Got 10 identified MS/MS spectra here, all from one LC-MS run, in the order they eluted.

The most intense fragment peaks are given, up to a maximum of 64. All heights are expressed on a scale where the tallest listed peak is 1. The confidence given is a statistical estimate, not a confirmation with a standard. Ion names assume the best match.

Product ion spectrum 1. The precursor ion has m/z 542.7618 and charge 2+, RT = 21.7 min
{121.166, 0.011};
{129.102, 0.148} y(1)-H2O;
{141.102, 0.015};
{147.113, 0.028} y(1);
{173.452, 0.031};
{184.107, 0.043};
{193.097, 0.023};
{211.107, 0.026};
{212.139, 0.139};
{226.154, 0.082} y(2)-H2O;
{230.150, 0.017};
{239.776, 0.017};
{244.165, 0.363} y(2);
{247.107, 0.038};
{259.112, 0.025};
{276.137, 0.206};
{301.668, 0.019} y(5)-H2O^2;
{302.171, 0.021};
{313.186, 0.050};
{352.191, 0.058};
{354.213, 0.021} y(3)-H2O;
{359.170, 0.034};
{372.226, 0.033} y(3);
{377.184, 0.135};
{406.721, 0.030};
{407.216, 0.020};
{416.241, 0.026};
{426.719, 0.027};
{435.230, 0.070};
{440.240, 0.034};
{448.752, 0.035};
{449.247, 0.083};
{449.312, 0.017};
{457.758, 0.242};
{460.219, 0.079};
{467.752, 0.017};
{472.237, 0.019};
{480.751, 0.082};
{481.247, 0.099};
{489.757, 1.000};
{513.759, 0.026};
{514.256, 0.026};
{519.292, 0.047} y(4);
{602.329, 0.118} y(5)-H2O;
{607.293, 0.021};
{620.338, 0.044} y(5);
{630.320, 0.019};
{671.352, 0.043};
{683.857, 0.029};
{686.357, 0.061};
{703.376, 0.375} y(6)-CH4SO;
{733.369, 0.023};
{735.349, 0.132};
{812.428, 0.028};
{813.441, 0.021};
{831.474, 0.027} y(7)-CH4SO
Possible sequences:
1. (+42.01)-M(+15.99)KM(+15.99)TFQPK, probability 90%
Chemical formula: C47H77N11O14S2
Matched intensity: 29%

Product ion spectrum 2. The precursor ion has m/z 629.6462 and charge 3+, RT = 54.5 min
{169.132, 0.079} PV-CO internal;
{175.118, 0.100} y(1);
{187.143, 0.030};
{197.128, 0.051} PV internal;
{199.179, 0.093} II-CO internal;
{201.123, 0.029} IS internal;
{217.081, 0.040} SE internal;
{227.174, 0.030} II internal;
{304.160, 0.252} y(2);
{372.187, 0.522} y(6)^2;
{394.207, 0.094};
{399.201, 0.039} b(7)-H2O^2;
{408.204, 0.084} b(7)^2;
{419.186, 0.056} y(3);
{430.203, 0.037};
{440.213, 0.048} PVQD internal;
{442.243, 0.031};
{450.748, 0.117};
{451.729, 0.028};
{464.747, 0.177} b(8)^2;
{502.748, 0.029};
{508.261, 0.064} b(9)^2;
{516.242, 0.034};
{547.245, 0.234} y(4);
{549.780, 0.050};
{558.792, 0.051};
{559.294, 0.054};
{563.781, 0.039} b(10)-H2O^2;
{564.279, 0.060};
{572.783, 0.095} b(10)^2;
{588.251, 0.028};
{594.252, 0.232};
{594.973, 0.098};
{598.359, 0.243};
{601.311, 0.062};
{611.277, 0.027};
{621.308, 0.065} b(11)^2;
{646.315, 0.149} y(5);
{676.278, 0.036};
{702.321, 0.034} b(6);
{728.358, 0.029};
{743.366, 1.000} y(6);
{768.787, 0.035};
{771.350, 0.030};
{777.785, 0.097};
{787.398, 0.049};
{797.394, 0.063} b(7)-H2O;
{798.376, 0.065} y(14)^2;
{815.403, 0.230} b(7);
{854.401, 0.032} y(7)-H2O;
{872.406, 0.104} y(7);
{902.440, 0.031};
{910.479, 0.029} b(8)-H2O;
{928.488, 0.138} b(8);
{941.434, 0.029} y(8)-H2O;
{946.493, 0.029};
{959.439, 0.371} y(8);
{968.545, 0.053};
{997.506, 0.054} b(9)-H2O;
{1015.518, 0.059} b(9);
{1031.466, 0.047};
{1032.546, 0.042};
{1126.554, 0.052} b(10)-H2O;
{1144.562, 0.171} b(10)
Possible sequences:
1. YKDHGTIISEPVQDER, probability 99%
Chemical formula: C81H127N23O29
Matched intensity: 72%

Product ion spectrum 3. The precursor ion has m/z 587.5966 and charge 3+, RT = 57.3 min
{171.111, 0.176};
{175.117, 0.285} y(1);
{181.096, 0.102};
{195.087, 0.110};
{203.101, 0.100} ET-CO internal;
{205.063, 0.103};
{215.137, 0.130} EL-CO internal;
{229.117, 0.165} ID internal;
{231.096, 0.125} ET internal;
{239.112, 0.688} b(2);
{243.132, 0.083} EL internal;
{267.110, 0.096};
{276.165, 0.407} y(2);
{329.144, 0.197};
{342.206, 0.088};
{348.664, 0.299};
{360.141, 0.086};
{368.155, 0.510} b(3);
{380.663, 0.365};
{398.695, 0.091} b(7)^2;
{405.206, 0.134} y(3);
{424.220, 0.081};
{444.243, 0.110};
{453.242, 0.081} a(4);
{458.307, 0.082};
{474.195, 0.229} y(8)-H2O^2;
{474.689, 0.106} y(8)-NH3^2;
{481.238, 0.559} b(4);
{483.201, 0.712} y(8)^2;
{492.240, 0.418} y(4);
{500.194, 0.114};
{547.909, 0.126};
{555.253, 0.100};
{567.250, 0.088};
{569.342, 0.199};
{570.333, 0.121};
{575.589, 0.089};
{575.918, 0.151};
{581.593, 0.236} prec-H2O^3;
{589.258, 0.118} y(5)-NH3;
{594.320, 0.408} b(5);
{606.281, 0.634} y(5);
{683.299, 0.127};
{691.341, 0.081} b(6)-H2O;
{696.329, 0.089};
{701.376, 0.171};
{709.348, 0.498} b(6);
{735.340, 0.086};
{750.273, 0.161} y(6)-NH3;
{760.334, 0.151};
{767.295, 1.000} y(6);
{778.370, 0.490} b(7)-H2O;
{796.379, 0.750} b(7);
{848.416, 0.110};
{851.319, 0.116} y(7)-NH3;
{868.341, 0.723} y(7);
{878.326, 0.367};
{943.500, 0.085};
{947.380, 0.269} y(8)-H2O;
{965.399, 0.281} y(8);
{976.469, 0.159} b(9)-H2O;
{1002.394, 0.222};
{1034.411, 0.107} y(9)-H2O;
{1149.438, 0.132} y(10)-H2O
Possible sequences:
1. THELIDSPTC[+58.0055]NSETR, probability 90%

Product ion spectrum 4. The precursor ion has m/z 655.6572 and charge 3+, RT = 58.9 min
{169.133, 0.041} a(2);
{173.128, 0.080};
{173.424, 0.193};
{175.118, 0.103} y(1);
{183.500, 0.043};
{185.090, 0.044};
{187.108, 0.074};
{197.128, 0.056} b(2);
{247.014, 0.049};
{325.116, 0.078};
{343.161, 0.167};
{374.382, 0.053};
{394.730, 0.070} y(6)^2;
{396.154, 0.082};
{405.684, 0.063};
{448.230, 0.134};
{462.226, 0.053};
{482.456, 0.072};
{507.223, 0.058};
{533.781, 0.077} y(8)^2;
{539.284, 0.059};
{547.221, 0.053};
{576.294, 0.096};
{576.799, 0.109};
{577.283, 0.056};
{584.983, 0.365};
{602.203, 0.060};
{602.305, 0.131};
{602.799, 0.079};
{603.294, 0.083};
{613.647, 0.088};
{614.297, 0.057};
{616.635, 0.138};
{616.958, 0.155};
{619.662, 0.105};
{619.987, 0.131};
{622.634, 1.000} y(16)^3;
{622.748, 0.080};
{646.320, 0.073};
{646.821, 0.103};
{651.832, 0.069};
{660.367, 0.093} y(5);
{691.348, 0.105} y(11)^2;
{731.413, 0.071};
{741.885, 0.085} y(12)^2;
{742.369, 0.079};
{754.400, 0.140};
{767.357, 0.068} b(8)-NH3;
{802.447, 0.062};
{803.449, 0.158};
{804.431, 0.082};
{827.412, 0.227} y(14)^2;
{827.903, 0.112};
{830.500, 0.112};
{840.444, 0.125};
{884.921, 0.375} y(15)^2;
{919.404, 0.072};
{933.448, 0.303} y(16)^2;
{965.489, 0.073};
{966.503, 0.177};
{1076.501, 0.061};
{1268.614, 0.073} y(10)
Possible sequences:
1. VPDGNTISDYDKEEVKR, probability 99%
Chemical formula: C83H133N23O32
Matched intensity: 36%

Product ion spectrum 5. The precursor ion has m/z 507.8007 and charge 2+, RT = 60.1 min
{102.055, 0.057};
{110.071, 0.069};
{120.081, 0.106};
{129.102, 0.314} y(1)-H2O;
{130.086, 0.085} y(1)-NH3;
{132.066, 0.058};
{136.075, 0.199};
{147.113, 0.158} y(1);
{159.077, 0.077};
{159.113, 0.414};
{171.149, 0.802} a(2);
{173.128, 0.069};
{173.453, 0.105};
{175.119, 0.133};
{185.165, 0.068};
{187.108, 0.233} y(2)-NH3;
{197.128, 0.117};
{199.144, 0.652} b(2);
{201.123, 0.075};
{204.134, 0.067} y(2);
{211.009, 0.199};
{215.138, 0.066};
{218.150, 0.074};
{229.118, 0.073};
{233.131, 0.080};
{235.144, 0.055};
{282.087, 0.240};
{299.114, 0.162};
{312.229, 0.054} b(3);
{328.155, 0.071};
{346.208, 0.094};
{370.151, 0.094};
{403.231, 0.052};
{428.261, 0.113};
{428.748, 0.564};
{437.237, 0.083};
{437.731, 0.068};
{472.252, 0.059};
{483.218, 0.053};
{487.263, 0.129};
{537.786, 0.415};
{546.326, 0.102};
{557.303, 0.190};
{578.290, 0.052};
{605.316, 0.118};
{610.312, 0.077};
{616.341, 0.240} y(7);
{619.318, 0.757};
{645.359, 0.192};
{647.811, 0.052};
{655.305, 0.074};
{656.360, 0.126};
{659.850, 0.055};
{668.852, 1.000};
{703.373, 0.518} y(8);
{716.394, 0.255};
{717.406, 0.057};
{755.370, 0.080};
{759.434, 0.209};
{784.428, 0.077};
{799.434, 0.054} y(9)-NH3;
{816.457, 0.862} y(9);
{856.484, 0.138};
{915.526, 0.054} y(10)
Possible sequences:
1. VVLSGANGIGK, probability 99%
Chemical formula: C44H79N13O14
Matched intensity: 34%

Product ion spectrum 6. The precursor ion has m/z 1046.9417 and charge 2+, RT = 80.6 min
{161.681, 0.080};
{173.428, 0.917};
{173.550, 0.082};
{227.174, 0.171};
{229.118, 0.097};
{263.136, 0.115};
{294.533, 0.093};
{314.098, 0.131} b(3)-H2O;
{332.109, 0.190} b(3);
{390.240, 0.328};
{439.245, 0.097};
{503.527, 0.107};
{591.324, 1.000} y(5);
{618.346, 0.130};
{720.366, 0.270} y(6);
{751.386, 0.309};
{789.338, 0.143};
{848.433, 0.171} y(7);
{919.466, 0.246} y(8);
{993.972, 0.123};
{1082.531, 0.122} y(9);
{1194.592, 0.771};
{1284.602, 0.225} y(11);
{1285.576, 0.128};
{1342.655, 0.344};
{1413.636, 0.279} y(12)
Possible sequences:
1. DTDYGQESDYAQEPGYVR, probability 90%
Chemical formula: C89H125N23O36
Matched intensity: 39%

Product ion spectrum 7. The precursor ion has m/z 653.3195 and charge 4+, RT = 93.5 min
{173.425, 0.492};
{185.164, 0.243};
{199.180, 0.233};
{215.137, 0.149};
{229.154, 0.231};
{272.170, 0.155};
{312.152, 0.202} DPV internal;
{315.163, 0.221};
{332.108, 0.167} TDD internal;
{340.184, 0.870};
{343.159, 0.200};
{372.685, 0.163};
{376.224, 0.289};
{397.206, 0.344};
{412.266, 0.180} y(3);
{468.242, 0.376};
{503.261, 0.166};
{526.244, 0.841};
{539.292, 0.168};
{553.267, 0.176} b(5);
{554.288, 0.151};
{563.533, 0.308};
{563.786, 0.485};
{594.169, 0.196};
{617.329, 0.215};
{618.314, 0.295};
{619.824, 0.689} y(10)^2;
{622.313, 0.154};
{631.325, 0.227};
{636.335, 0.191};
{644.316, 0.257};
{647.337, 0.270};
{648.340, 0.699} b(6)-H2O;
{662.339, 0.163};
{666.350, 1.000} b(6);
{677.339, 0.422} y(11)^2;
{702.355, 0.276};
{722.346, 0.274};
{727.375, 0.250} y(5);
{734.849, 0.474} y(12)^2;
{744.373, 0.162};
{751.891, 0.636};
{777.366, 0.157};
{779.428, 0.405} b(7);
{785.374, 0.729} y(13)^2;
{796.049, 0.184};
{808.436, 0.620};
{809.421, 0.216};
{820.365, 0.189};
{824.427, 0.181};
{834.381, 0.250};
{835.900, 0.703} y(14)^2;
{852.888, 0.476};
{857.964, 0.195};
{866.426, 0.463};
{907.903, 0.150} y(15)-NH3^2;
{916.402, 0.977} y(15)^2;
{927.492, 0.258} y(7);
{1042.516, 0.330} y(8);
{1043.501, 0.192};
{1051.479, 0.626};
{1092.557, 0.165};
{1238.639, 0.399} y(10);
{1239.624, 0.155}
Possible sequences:
1. QSHVTLIC[+58.0055]TTDDPVDSLEWHKK, probability 90%

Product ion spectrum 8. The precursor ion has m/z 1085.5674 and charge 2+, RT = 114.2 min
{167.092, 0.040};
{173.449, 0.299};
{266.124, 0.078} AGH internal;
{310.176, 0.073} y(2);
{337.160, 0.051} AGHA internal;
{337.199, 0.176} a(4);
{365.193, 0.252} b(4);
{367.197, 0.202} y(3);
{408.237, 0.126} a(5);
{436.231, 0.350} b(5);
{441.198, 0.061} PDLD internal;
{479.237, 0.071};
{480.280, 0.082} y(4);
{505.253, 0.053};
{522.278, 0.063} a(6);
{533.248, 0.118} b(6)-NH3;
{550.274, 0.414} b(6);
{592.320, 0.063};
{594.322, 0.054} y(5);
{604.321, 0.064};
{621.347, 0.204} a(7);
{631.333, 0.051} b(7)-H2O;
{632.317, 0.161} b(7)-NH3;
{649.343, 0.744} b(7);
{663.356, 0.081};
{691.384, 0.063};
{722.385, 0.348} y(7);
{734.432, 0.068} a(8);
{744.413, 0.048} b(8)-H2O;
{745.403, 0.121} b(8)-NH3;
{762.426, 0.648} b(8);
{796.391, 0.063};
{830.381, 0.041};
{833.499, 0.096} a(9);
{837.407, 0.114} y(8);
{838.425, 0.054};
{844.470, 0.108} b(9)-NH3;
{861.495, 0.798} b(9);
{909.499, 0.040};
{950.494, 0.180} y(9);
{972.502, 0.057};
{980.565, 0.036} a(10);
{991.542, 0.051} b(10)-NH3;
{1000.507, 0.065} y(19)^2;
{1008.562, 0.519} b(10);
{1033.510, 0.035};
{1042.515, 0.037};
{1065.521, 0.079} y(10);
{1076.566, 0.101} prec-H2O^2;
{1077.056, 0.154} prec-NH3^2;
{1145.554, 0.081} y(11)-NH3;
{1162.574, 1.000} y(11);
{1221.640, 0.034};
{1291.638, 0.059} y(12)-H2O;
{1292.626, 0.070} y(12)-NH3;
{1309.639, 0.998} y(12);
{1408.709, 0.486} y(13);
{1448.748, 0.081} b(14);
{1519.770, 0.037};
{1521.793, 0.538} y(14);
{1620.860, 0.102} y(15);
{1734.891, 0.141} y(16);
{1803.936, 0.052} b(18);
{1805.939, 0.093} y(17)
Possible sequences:
1. VAGHANVLVFPDLDAGNIGYK, probability 99%
Chemical formula: C99H152N26O29
Matched intensity: 90%

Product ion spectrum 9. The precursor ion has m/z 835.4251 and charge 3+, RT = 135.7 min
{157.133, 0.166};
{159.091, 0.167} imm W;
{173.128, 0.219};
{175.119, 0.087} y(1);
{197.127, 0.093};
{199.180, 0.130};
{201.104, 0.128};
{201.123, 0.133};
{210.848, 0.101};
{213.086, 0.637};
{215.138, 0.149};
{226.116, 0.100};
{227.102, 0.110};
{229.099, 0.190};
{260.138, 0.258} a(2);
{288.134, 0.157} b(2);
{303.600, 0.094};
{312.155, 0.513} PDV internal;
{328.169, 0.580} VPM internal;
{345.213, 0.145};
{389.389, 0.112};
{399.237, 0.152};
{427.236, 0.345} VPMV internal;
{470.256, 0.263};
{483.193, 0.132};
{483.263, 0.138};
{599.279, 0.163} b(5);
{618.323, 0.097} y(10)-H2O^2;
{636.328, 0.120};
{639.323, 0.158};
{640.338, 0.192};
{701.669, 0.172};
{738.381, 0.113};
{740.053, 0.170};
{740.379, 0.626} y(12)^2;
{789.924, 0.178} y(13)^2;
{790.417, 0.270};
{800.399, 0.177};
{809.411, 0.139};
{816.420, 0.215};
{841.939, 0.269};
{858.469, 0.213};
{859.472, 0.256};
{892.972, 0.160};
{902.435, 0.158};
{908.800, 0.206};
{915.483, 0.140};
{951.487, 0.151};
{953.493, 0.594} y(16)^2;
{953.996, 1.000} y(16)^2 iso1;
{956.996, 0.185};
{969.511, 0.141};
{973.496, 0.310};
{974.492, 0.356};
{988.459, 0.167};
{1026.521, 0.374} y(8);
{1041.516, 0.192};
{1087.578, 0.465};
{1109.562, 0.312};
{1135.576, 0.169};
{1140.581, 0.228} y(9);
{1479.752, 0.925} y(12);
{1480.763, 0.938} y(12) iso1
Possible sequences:
1. WTPDVPMVVPEINPEHFEVIR, probability 90%
Chemical formula: C116H174N28O32S
Matched intensity: 45%

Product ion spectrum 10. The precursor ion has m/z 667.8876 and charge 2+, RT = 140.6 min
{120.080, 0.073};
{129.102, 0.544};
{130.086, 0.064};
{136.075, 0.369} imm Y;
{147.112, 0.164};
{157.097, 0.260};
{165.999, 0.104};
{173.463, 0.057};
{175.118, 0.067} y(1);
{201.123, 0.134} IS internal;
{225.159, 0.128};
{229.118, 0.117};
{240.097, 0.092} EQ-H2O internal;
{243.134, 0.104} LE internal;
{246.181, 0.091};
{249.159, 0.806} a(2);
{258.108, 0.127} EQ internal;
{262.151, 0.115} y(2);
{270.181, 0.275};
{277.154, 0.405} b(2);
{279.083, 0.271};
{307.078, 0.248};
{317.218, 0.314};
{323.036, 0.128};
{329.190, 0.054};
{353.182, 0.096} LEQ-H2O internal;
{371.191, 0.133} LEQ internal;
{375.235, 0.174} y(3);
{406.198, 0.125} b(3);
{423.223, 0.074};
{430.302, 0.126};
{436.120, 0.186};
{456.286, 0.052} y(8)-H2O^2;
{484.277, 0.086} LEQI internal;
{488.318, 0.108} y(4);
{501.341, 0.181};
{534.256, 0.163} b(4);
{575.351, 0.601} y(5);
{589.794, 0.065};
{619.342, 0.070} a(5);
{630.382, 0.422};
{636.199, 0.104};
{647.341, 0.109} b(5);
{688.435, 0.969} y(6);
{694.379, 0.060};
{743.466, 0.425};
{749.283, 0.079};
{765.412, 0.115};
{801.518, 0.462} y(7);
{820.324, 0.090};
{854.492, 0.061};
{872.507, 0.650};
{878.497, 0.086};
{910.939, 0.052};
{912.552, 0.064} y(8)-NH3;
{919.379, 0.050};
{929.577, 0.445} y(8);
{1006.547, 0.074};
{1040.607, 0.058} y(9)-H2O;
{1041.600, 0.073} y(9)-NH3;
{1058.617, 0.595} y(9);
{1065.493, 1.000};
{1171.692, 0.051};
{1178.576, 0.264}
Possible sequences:
1. YLEQIISILSR, probability 99%
Chemical formula: C61H103N15O18
Matched intensity: 48%

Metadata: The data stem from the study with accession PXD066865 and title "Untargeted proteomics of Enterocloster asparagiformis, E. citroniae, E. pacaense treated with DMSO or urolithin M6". Conditions of this sample: material: cell lysate; treatment: vehicle (DMSO); time: 4 h. enzyme=trypsin. Spectra were acquired on Orbitrap Fusion.